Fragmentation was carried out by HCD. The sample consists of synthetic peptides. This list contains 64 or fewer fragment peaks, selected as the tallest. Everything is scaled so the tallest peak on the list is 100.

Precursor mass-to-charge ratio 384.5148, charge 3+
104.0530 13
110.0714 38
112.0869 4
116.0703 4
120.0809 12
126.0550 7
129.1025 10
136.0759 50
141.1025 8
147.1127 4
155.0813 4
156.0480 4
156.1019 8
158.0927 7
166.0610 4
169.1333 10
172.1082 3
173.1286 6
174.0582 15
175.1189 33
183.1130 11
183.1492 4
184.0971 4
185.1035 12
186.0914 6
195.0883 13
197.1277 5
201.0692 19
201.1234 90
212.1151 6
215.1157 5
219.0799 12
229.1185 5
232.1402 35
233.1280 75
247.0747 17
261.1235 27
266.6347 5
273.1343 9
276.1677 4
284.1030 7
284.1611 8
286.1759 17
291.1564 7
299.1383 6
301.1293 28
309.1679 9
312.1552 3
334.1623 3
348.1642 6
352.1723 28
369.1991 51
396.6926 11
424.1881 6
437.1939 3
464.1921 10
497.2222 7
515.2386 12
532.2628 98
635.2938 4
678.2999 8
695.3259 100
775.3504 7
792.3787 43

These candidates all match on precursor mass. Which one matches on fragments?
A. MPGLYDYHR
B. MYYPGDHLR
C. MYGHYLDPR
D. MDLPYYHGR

Best fit: D
b and y ions matched: 1 for A, 1 for B, 1 for C and 11 for D.

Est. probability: 0.99
Identified fragments: 104.0530 imm M, 110.0714 imm H, 112.0869 imm R-17, 136.0759 imm Y, 158.0927 y1-17, 175.1189 y1, 185.1035 y3^2, 195.0883 int. HG, 201.1234 int. DL-28, 215.1157 y2-17, 219.0799 a2, 229.1185 int. DL, 232.1402 y2, 233.1280 int. PY-28, 247.0747 b2, 261.1235 int. PY, 266.6347 y4^2, 273.1343 int. YH-28, 301.1293 int. YH, 348.1642 y5^2, 352.1723 y3-17, 369.1991 y3, 396.6926 y6^2, 424.1881 int. PYY, 464.1921 int. YYH, 515.2386 y4-17, 532.2628 y4, 678.2999 y5-17, 695.3259 y5, 775.3504 y6-17, 792.3787 y6